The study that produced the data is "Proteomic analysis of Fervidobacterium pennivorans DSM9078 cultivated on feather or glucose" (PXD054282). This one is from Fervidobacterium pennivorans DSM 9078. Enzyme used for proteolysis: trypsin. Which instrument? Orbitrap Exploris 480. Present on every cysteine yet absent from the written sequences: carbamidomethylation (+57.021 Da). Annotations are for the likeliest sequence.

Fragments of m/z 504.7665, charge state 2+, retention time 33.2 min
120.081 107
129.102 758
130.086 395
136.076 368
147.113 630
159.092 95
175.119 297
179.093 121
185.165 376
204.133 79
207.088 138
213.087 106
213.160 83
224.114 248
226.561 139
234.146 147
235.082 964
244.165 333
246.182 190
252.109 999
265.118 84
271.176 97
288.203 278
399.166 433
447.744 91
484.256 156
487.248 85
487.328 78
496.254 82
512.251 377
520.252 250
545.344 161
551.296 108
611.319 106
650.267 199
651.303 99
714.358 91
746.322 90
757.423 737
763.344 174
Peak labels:
ion	m/z
y1 +K	147.113
y2 +V	246.182
y4 +WL	545.344
y6 +PD	757.423
y7²⁺ +H	447.744
b2 +NH	252.109
b5 +PDW	650.267
y1-H2O	129.102
y1-NH3	130.086
b2-NH3	235.082
b6-NH3	746.322
a2	224.114
prec-NH3²⁺	496.254
internal LV-CO	185.165
internal PD	213.087
internal LV	213.160
internal PDW	399.166
internal PDWL	512.251
internal PDWLV	611.319
imm(W)	159.092
Peptide call: NHPDWLVK 0.99
Formula: C47H69N13O12
Calculated monoisotopic mass: 1007.5189 Da
Precursor error: -0.4 ppm
Explained intensity: 69%
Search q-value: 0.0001
Protein's organism: Fervidobacterium pennivorans
Measured neutral mass: 1007.518 Da